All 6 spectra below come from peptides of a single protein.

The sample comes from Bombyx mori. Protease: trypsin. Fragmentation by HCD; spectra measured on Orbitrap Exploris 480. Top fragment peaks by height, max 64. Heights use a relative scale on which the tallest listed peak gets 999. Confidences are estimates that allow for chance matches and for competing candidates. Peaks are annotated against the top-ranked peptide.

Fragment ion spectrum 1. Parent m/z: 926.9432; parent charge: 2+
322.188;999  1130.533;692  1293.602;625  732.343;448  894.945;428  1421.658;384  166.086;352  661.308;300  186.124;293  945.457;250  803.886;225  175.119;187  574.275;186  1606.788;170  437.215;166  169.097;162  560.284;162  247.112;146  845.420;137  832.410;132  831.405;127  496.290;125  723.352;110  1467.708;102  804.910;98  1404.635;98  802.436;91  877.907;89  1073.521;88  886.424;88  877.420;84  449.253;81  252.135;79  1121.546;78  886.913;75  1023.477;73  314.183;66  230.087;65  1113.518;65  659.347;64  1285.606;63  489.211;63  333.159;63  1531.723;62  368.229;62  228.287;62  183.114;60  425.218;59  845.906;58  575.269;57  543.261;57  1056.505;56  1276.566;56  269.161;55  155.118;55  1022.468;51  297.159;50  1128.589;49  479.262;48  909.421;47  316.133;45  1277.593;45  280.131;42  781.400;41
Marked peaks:
175.12 y1
322.19 y2
437.22 y3
574.28 y4
661.31 y5
732.34 y6
831.41 y7
945.46 y8
1073.52 y9
1130.53 y10
1293.60 y11
1421.66 y12
1606.79 y13
803.89 y13 2+
877.42 y14 2+
247.11 b2
560.28 b4
723.35 b5
1022.47 b8
1121.55 b9
1113.52 y10-NH3
1276.57 y11-NH3
1404.64 y12-NH3
183.11 b2-CH4SO
368.23 b3-CH4SO
496.29 b4-CH4SO
543.26 b4-NH3
1128.59 b10-CH4SO
1467.71 b13-CH4SO
894.95 precursor-CH4SO 2+
314.18 int K[+57.0215]Q
333.16 int M[+15.9949]K[+57.0215]
832.41 y7 isotope
Rank 1: VM[+15.9949]K[+57.0215]QYGQNVASHDFR (fairly confident, 90%)

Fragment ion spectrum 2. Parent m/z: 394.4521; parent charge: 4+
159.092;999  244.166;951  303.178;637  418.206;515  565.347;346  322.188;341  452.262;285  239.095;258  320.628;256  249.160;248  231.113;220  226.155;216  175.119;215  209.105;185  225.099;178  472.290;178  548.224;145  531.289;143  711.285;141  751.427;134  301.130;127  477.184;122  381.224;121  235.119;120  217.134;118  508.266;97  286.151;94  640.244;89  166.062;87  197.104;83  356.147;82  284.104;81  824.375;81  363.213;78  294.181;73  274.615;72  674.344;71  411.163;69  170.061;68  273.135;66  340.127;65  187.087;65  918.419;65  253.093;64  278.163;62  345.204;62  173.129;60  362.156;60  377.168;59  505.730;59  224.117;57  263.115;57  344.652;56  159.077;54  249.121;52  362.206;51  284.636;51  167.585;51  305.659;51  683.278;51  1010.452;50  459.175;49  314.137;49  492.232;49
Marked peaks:
244.17 y2
381.22 y3
452.26 y4
565.35 y5
751.43 y6
377.17 b6 2+
824.38 b7
1010.45 b8
505.73 b8 2+
226.16 y2-H2O
363.21 y3-H2O
249.16 a2
322.19 int LAH
340.13 int SHD
362.16 int HSH
411.16 int SHDA
477.18 int HSHD
508.27 int WLAH
159.09 Imm-W
Rank 1: LYHSHDAWLAHPK (confident, 99%)

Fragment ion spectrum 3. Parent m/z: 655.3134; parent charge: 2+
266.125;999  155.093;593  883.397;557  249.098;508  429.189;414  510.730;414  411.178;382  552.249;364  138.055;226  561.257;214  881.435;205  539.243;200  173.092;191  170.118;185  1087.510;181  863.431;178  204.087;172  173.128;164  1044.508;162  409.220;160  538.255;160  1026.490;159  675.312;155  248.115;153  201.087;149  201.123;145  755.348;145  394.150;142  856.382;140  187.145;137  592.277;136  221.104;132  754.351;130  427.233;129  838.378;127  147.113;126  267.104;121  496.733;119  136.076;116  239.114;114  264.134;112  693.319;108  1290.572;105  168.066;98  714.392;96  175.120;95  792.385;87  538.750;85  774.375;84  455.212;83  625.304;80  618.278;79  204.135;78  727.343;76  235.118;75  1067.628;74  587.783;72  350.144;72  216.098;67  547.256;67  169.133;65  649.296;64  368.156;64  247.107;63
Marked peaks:
427.23 y4
881.44 y8
1044.51 y9
266.13 b2
429.19 b3
625.30 b5
754.35 b6
883.40 b7
510.73 b8 2+
561.26 b9 2+
409.22 y4-H2O
538.26 y5-H2O
863.43 y8-H2O
1026.49 y9-H2O
248.12 b2-H2O
249.10 b2-NH3
411.18 b3-H2O
552.25 b9-H2O 2+
173.13 int TV-CO
201.12 int TV
221.10 int HT-H2O
239.11 int HT
350.14 int EHT-H2O
368.16 int EHT
455.21 int PVEE
592.28 int PVEEH
693.32 int PVEEHT
136.08 Imm-Y
Rank 1: HQYPVEEHTVA (confident, 99%)

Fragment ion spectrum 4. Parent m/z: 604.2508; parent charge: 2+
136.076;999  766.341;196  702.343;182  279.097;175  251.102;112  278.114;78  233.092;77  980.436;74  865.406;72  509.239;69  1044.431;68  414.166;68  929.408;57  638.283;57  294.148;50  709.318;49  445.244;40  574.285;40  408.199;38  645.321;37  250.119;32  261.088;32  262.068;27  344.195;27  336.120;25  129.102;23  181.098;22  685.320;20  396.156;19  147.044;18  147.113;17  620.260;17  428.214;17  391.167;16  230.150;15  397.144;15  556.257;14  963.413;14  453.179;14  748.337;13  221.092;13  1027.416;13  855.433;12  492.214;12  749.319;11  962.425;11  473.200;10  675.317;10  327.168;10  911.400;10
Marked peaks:
147.11 y1
294.15 y2
509.24 y4
638.28 y5
709.32 y6
766.34 y7
929.41 y8
1044.43 y9
279.10 b2
129.10 y1-H2O
230.15 y2-CH4SO
344.20 y3-CH4SO
391.17 y3-NH3
445.24 y4-CH4SO
492.21 y4-NH3
574.29 y5-CH4SO
645.32 y6-CH4SO
702.34 y7-CH4SO
748.34 y7-H2O
749.32 y7-NH3
865.41 y8-CH4SO
911.40 y8-H2O
980.44 y9-CH4SO
261.09 b2-H2O
262.07 b2-NH3
251.10 a2
414.17 a3
221.09 int YG
336.12 int N[+0.9840]YG
136.08 Imm-Y
Rank 1: YN[+0.9840]YGAETNM[+15.9949]K (confident, 99%)

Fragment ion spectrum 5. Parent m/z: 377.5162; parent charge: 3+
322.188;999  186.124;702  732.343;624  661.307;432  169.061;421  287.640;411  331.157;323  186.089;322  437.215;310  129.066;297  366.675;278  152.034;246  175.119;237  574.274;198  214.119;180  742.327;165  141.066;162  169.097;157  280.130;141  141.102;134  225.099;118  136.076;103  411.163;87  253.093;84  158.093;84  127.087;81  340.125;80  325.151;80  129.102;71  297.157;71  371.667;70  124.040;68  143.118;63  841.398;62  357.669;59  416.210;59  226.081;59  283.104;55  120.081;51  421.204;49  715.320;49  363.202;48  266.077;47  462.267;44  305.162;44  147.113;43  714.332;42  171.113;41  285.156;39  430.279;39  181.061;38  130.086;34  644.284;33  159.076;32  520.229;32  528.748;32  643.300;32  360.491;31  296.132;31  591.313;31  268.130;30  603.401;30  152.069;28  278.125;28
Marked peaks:
175.12 y1
322.19 y2
437.22 y3
574.27 y4
287.64 y4 2+
661.31 y5
331.16 y5 2+
732.34 y6
366.68 y6 2+
416.21 y7 2+
186.09 b2
305.16 y2-NH3
643.30 y5-H2O
644.28 y5-NH3
714.33 y6-H2O
715.32 y6-NH3
357.67 y6-H2O 2+
528.75 y9-NH3 2+
169.06 b2-NH3
283.10 b3-NH3
158.09 a2
141.07 int AS-H2O
143.12 int VA-CO
159.08 int AS
171.11 int VA
186.12 int NV-CO
214.12 int NV
225.10 int SH
253.09 int HD
285.16 int NVA
340.13 int SHD
411.16 int ASHD
120.08 Imm-F
Rank 1: GQNVASHDFR (confident, 99%)

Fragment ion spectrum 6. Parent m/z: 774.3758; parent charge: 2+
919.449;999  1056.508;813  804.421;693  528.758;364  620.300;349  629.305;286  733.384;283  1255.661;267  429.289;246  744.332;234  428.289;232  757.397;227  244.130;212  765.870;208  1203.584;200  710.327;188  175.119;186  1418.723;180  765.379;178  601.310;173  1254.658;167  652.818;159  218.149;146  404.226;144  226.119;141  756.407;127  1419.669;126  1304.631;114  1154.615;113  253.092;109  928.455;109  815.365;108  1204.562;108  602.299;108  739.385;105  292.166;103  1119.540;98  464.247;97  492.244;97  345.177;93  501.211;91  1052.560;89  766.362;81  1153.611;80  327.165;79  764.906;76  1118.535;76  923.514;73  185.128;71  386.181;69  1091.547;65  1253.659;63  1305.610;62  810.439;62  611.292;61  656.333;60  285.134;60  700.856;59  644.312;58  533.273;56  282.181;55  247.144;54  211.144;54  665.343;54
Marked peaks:
175.12 y1
404.23 y3
533.27 y4
620.30 y5
733.38 y6
804.42 y7
919.45 y8
1056.51 y9
528.76 y9 2+
1203.58 y10
1304.63 y11
652.82 y11 2+
710.33 y12 2+
244.13 b2
345.18 b3
492.24 b4
629.31 b5
744.33 b6
815.37 b7
928.46 b8
226.12 b2-H2O
327.17 b3-H2O
611.29 b5-H2O
601.31 a5
765.38 precursor-H2O 2+
765.87 precursor-NH3 2+
185.13 int AI
253.09 int HD
285.13 int FH
386.18 int TFH
501.21 int N[+0.9840]TFH
Rank 1: KN[+0.9840]TFHDAISETQR (confident, 99%)

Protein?
Egg-specific protein (693022, Q17219).

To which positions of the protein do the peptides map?
KNTFHDAISETQR (170-182), HQYPVEEHTVA (199-209), VMKQYGQNVASHDFR (450-464), GQNVASHDFR (455-464), YNYGAETNMK (466-475), LYHSHDAWLAHPK (496-508).

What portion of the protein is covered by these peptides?
11% of the sequence (62 out of 559 residues).